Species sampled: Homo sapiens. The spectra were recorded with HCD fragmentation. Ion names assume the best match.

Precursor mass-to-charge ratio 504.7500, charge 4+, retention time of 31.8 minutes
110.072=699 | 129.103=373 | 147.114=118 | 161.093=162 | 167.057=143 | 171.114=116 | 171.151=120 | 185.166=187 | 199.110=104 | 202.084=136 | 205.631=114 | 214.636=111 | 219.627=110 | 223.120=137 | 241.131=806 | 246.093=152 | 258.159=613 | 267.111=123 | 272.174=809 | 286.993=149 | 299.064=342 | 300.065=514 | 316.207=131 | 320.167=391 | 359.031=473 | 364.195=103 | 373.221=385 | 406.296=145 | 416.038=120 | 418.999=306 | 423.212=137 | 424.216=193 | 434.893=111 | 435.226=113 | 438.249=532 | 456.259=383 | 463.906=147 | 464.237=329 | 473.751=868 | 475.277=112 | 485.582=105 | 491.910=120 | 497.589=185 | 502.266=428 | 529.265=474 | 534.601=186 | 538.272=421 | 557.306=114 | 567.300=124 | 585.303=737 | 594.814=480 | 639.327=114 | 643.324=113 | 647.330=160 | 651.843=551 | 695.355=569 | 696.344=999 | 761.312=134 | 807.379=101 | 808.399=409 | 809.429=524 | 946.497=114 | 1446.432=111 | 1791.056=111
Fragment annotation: 272.174 is y2, 373.221 is y3, 502.266 is y4, 639.327 is y5, 320.167 is y5 2+, 696.344 is y6, 809.429 is y7, 946.497 is y8, 473.751 is y8 2+, 538.272 is y9 2+, 594.814 is y10 2+, 651.843 is y11 2+, 434.893 is y11 3+, 695.355 is y12 2+, 463.906 is y12 3+, 497.589 is y13 3+, 529.265 is y9-H2O 2+, 643.324 is y11-NH3 2+, 171.114 is int LG, 199.110 is int PT, 202.084 is int SN, 267.111 is int EH, 110.072 is immonium H, 435.226 is y11 3+ iso1
Top candidate: (+42.01)-RPTETSNLEHLGHETPR, 90%
PTMs: acetylation on the N-terminus
Chemical formula: C84H134N28O30
Monoisotopic mass: 2014.9821 Da
Explained intensity: 49%
Protein: N-acetylglucosamine-1-phosphotransferase subunit gamma (GNPTG, Q9UJJ9)